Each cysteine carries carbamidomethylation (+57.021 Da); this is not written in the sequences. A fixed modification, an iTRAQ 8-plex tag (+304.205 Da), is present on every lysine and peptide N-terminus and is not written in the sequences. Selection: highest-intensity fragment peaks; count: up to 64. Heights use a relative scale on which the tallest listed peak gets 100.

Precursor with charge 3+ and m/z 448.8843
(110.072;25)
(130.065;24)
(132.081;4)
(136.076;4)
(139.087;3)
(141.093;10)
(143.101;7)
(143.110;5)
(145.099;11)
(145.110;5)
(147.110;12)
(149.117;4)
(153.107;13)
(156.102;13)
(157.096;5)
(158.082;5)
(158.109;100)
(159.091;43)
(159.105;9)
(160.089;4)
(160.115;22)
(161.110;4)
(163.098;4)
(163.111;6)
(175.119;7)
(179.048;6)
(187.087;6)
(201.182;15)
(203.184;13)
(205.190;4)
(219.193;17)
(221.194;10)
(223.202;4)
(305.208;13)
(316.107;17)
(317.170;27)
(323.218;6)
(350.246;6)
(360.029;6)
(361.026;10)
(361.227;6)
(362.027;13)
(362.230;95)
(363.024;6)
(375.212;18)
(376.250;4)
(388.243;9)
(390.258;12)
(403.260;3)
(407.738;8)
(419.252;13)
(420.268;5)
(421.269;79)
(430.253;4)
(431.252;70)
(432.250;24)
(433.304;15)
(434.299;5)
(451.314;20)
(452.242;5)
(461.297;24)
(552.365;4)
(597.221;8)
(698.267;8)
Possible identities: {"GVWTGSHHC": "near certain"}
Formula: C51[13C]7H85N18[15N]O16S
Share of listed intensity explained: 25%
Backbone bonds with an ion: 6 of 8
Protein: Putative vitelline membrane outer layer protein 1-like isoform X2 (C7M84_019194, A0A423SFH7)
Residues: 40-48
Observed mass: 1343.631 Da
Order not fixed by the main ion series: G5-H7
What each peak is:
179.048 → y1
316.107 → y2
597.221 → y5
698.267 → y6
362.230 → b1
461.297 → b2
433.304 → a2
110.072 → immonium H
159.091 → immonium W

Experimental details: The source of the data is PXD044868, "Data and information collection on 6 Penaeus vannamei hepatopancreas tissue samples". Organism: Penaeus vannamei. The sample: material: hepatopancreas; treatment: white spot syndrome virus infection; time: 12 h post infection. Peptides were generated by digestion with trypsin. Data were collected on Q Exactive HF.